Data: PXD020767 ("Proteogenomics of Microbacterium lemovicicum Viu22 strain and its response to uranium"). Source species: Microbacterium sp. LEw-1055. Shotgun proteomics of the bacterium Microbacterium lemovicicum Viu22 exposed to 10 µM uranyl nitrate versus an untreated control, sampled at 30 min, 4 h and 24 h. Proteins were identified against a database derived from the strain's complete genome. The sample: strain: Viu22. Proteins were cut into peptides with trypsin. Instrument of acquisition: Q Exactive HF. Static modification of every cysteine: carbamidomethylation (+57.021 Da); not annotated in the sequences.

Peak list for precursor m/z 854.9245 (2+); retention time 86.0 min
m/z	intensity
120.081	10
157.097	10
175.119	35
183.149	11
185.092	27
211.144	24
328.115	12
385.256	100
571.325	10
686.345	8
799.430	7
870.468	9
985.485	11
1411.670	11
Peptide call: LPSPDDVDALDADPLR [0.99]
Modified residues: none
Chemical formula: C73H117N19O28
Monoisotopic mass: 1707.8315 Da
Error: +1.7 ppm
Explained intensity: 93%
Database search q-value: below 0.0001
Order taken from the database: L1-P2, P4-D8, A12-D13, P14-L15
Fragment assignments: 385.26: y3, 175.12: y1, 185.09: int(PS), 211.14: b2, 328.12: int(PDD), 1411.67: y13, 183.15: a2, 157.10: int(PS-CO), 571.33: y5, 870.47: y8, 686.35: y6, 799.43: y7